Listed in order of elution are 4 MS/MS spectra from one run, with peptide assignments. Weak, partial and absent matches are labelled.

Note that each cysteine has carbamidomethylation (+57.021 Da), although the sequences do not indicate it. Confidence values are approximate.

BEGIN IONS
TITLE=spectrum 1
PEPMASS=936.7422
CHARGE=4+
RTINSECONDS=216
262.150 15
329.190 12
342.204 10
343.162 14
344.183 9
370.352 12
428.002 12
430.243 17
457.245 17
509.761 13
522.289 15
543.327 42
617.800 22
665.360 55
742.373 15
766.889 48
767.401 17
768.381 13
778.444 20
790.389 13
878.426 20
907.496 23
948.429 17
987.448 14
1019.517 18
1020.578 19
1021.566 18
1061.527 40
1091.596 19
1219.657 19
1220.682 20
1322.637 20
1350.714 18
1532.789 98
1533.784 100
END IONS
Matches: unknown

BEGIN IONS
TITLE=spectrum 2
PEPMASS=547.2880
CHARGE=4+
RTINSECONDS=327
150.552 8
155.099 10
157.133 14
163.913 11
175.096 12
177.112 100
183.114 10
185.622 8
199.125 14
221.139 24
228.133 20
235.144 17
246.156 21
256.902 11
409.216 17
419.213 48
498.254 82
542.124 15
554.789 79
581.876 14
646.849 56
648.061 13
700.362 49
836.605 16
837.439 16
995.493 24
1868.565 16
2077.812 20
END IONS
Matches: no peptide assigned

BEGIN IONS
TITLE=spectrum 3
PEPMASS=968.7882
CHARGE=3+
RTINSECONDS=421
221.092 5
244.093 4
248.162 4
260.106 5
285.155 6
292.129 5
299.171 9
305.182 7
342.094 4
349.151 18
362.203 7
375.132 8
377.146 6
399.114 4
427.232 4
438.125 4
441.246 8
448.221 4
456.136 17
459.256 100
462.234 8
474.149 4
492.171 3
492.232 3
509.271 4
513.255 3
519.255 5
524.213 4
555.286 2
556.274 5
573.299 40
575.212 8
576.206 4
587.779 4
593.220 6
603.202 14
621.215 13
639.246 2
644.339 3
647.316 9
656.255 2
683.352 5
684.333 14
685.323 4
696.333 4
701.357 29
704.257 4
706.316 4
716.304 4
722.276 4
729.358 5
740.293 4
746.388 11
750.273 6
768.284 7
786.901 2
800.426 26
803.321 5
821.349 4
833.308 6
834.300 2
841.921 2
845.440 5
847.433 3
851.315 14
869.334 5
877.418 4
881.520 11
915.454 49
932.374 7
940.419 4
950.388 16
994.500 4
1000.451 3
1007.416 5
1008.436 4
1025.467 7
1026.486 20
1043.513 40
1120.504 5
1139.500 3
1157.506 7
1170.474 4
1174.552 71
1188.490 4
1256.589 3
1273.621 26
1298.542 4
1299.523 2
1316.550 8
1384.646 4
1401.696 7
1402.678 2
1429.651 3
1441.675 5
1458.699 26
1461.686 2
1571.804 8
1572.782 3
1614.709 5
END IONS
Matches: no reliable match

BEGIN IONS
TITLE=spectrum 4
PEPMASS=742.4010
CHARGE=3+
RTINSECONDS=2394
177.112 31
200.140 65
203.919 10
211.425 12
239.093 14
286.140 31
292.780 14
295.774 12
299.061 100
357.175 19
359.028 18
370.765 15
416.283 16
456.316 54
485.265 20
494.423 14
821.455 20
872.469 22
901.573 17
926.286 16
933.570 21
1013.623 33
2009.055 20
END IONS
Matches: unknown

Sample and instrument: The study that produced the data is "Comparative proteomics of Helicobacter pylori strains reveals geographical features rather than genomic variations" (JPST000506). The sample: organism: Helicobacter pylori. The enzyme used for digestion was trypsin.